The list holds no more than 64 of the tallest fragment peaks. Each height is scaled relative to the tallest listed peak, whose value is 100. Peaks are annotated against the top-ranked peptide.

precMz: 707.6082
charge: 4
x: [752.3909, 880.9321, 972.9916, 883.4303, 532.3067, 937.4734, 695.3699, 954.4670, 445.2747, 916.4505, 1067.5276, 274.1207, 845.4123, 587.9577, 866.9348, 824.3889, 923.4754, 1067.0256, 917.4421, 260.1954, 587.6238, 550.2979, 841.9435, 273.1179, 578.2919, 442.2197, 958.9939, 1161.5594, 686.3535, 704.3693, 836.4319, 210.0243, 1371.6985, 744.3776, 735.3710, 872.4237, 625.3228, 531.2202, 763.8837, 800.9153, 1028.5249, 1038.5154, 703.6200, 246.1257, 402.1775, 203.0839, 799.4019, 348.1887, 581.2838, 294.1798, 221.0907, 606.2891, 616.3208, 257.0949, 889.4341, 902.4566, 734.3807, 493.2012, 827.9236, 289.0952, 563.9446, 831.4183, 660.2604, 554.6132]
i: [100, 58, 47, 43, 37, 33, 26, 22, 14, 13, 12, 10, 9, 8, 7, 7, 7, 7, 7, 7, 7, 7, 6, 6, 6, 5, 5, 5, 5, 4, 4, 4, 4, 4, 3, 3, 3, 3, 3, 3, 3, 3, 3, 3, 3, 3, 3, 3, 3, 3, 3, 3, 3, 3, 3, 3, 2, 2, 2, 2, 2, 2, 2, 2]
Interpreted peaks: 260.1954 = y2 +LK, 445.2747 = y4 +GQ, 532.3067 = y5 +S, 695.3699 = y6 +Y, 348.1887 = y6++, 752.3909 = y7 +G, 883.4303 = y8 +M, 442.2197 = y8++, 954.4670 = y9 +A, 274.1207 = b2 +IC[Carbamidomethyl], 402.1775 = b3 +Q, 531.2202 = b4 +E, 660.2604 = b5 +E, 763.8837 = b12++, 845.4123 = b13++ +Y, 563.9446 = b13+++, 880.9321 = b14++ +A, 587.6238 = b14+++, 937.4734 = b15++ +L, 625.3228 = b15+++, 972.9916 = b16++ +A, 1038.5154 = b17++ +M, 1067.0256 = b18++ +G, 734.3807 = y7-H2O, 735.3710 = y7-NH3, 872.4237 = b14-NH3++, 246.1257 = a2, 203.0839 = int(AM), 221.0907 = int(GY), 273.1179 = int(SGQ), 289.0952 = int(C[Carbamidomethyl]Q), 587.9577 = b14+++ isotope, 1067.5276 = b18++ isotope
Peptide candidates:
* IC[Carbamidomethyl]QEEKEKRPDLYALAMGYSGQLK 99%
Mods: carbamidomethylation on C2 | Elemental formula: C123H199N33O39S2 | Matched intensity: 79% | Protein: THO complex subunit 2 (Thoc2, B1AZI6) | Residues: 1151-1174 | Measured neutral mass: 2826.404 Da

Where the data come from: Taxonomy: Mus musculus. Sample details: strain: E14TG2a embryonic stem cells; material: nuclear extract; genotype: 3xHA-E2F6 expressing; treatment: anti-HA immunoprecipitation. Instrument = Q Exactive Plus.